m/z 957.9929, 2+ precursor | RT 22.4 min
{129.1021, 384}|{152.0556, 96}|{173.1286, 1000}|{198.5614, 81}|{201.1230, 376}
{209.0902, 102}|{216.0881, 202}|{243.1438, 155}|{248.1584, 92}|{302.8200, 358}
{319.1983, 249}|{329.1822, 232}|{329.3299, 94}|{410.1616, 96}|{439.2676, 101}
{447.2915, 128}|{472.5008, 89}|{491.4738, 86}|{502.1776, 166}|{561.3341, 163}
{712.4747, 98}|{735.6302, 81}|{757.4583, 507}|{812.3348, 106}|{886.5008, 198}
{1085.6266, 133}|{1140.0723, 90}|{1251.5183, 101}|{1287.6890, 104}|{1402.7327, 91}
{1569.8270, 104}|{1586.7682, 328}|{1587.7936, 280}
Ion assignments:
y2 248.1584
y3 319.1983
y4 447.2915
y5 561.3341
y7 757.4583
y8 886.5008
y10 1085.6266
y12 1287.6890
y13 1402.7327
b2 201.1230
b3 329.1822
y1-H2O 129.1021
b8-H2O 812.3348
a2 173.1286
int. NK 243.1438
int. PVNK 439.2676
int. PSDSD 502.1776
Call: TVQPSDSDAKEPVNKATK [firm]
PTMs: none | Formula: C80H135N23O31 | Monoisotopic mass: 1913.9694 Da | Intensity explained: 65% | Bonds covered: 11 of 17 | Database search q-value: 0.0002

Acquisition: Conditions of this sample: material: conidial surface peptides (trypsin shaving); medium: potato dextrose agar. Protease for the digest: trypsin. Spectra were acquired on Q Exactive HF.